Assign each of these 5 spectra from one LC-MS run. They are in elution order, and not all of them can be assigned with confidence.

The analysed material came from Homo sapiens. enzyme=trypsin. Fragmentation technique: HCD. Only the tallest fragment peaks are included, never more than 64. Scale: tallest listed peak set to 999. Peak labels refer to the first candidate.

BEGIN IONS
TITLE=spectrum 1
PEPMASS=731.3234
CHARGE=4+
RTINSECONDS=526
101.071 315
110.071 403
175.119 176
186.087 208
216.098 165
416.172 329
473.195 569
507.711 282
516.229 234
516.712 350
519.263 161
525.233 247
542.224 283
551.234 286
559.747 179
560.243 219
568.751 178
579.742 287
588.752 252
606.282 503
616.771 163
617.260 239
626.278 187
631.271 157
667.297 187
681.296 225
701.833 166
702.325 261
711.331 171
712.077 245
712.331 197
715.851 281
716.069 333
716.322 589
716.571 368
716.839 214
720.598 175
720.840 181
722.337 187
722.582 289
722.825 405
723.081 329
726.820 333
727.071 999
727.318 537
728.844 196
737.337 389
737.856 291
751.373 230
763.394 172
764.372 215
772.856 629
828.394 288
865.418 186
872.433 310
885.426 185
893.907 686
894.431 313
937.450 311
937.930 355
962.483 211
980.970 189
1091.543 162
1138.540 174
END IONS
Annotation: y1+ +R = 175.119; y6+ = 606.282; y14++ = 737.337; y15++ +A = 772.856; y18++ +GGQ = 893.907; b2+ +QS = 216.098; b10++ = 525.233; b8-NH3++ = 416.172; b9-NH3++ = 473.195; b10-NH3++ = 516.712; a1+ = 101.071; precursor-H2O++++ = 726.820; precursor-NH3++++ = 727.071; immonium H = 110.071; precursor-NH3++++ 13C = 727.318
Interpretation: QSGTHHAENSSGGQAASSHEQ(+0.98)ARSSAGER
P(correct): 90%
Alternative assignments: none in contention

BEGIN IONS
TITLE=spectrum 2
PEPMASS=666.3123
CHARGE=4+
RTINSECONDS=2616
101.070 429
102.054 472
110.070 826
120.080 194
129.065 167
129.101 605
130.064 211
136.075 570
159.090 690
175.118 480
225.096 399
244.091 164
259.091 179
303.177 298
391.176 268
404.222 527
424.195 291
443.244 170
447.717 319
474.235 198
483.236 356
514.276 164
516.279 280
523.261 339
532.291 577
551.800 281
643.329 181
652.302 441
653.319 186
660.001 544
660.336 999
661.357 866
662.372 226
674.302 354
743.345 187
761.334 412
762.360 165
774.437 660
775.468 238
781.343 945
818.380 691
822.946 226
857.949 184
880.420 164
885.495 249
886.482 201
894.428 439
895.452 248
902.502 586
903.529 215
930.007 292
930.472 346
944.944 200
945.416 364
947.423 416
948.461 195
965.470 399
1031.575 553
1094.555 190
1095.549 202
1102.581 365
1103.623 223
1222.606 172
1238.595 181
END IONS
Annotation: y1+ +R = 175.118; y3+ +AG = 303.177; y4+ +T = 404.222; y5+ +Q = 532.291; y6+ +Q = 660.336; b4+ = 474.235; b6+ +AE = 674.302; b7+ +S = 761.334; b8+ +W = 947.423; b15++ = 945.416; y5-H2O+ = 514.276; y11-NH3++ = 653.319; b7-H2O+ = 743.345; immonium Q = 101.070; immonium E = 102.054; immonium Y = 136.075; immonium W = 159.090
Interpretation: SRTEAESWYQ(+0.98)TKYEELQQTAGR
P(correct): 65%
Alternative assignments: SRTEAESWYQTKYEELQQTAGR picked at isotope +1 [25%]

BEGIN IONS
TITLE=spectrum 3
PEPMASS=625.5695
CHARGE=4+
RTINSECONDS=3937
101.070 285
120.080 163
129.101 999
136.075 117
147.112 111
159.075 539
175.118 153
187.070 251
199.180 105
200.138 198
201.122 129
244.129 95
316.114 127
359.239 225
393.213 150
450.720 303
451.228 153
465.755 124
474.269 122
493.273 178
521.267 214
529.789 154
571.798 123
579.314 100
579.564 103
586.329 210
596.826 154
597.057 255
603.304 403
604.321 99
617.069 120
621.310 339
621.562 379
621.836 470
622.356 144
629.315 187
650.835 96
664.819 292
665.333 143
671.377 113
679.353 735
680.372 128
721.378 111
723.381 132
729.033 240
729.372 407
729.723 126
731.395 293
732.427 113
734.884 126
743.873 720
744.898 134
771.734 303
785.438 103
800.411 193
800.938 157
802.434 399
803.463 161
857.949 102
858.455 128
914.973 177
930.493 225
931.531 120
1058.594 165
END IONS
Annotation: y1+ +R = 175.118; y3+ +LA = 359.239; y4+ +D = 474.269; y5+ +E = 603.304; y6+ +K = 731.395; y7+ +A = 802.434; y8+ +Q = 930.493; y8++ = 465.755; y9++ +Q = 529.789; y10++ +L = 586.329; y11++ +A = 621.836; y12++ +D = 679.353; y13++ +E = 743.873; y14++ +L = 800.411; y15++ +D = 857.949; y16++ +N = 914.973; y19+++ +N(+0.98)KL = 729.033; y20+++ +K = 771.734; b2+ +DA = 187.070; b6+ = 671.377; b7++ +N = 393.213; b8++ +D = 450.720; b10++ +LE = 571.798; b12++ +DA = 664.819; y9-NH3++ = 521.267; y13-H2O++ = 734.884; a2+ = 159.075; precursor-NH3++++ = 621.310; internal-AK = 200.138; internal-KN(+0.98) = 244.129; internal-EDA = 316.114; immonium Q = 101.070; precursor-NH3++++ 13C = 621.562; y19+++ 13C = 729.372; y15++ 13C = 858.455
Interpretation: DAKN(+0.98)KLNDLEDALQQAKEDLAR
P(correct): 80%
Alternative assignments: DAKNKLN(+0.98)DLEDALQQAKEDLAR [20%]

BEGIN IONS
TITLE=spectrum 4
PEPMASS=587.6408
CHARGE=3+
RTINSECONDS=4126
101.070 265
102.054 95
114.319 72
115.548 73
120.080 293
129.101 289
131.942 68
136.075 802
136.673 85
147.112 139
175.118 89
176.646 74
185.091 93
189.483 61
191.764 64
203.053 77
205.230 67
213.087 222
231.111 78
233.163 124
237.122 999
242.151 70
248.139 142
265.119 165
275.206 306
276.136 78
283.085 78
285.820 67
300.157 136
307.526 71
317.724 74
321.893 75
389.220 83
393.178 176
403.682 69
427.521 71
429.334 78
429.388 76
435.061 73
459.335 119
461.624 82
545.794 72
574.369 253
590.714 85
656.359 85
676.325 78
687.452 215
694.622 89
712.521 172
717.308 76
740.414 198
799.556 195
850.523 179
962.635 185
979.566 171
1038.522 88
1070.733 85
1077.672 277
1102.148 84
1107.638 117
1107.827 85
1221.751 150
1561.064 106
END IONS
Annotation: y1+ +K = 147.112; y2+ +K = 275.206; y4+ +AI = 459.335; y6+ +LD = 687.452; b2+ +TY = 265.119; b3+ +Q = 393.178; y1-H2O+ = 129.101; y9-NH3++ = 545.794; a2+ = 237.122; internal-LDA = 300.157; internal-QFL = 389.220; immonium Q = 101.070; immonium E = 102.054; immonium F = 120.080; immonium Y = 136.075
Interpretation: TYQFLQEYLDAIKK picked at isotope +1
P(correct): 60%
Alternative assignments: TYQFLQ(+0.98)EYLDAIKK [30%]

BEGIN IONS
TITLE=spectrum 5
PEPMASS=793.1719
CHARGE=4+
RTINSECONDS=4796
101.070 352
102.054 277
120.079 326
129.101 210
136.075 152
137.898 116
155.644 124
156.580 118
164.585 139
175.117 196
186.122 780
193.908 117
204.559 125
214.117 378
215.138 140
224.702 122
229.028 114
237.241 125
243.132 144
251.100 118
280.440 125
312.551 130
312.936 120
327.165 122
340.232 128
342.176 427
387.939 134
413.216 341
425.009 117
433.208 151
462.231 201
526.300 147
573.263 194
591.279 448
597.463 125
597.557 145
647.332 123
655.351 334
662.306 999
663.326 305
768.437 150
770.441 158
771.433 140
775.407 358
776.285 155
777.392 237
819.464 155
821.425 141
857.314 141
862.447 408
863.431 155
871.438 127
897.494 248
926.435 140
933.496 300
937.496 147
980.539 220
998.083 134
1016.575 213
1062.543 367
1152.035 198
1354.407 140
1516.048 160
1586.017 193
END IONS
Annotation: y1+ +R = 175.117; y4+ +TEG = 462.231; y5+ +E = 591.279; y6+ +A = 662.306; y7+ +L = 775.407; b2+ +NV = 214.117; b3+ +Q = 342.176; b4+ +A = 413.216; b5+ +L = 526.300; b6+ +E = 655.351; b7+ +I = 768.437; y5-H2O+ = 573.263; a2+ = 186.122; immonium Q = 101.070; immonium E = 102.054
Interpretation: NVQALEIELQSQLALKQSLEASLAETEGR picked at isotope +1
P(correct): 85%
Alternative assignments: none in contention